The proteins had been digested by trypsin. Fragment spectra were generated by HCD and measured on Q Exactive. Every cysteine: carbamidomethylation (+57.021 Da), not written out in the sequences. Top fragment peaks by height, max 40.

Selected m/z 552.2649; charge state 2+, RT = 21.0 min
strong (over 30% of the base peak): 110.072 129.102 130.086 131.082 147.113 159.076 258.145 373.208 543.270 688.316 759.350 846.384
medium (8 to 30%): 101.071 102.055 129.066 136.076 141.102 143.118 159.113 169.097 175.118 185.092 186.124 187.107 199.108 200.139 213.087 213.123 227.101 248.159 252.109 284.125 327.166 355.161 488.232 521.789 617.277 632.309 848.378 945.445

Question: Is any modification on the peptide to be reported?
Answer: Nope.

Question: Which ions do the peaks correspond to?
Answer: 147.11 is y1; 373.21 is y3; 488.23 is y4; 617.28 is y5; 688.32 is y6; 759.35 is y7; 846.38 is y8; 945.45 is y9; 159.08 is b2; 258.15 is b3; 129.10 is y1-H2O; 130.09 is y1-NH3; 327.17 is b4-H2O; 131.08 is a2; 159.11 is internal-VS-CO; 169.10 is internal-VS-H2O; 185.09 is internal-DP-CO; 187.11 is internal-VS; 199.11 is internal-PE-CO; 213.09 is internal-DP; 227.10 is internal-PE; 102.06 is Imm-E

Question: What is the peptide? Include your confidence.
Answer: SAVSAAEDPEK
Assignment confidence: 99%
Could also be: none found

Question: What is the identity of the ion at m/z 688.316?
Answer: m/z 688.316: y6, the last 6 residues (AEDPEK), charge 1+.

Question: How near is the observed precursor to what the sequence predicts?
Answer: From the calculated m/z, 552.2644, an error of +0.9 ppm follows.